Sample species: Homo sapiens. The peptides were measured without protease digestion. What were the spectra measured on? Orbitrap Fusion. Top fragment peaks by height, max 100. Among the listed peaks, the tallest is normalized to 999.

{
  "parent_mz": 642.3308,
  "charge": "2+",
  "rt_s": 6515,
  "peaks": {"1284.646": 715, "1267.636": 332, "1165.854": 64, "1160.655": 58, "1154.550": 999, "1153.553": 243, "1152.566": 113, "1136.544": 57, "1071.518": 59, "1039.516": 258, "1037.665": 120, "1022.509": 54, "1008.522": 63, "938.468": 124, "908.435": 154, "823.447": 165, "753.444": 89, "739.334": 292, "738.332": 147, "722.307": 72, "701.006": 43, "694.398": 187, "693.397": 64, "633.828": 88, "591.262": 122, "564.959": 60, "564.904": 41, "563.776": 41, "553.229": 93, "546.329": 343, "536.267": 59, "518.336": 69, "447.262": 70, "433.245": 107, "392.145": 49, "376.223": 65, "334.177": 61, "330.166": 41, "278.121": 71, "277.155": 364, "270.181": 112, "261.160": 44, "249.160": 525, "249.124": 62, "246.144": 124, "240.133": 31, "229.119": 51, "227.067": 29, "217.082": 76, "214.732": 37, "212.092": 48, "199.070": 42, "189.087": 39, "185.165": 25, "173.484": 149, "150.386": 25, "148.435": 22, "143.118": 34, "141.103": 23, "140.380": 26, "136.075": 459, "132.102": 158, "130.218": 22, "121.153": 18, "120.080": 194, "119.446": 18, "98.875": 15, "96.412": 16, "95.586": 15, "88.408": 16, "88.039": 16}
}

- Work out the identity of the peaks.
  132.10,y1+ +L
246.14,y2+ +N
591.26,y5+ +EDT
738.33,y6+ +F
908.44,y8+ +GL
277.16,b2+ +YL
376.22,b3+ +V
433.25,b4+ +G
546.33,b5+ +L
693.40,b6+ +F
1152.57,b10+
229.12,y2-NH3+
330.17,y3-NH3+
249.16,a2+
518.34,a5+
270.18,internal LVG
392.15,internal FED
88.04,D immonium
120.08,F immonium
136.08,Y immonium

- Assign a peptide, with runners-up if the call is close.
  YLVGLFEDTNL (firm, 99%)

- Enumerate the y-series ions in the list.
  y1, y2, y5, y6 and y8.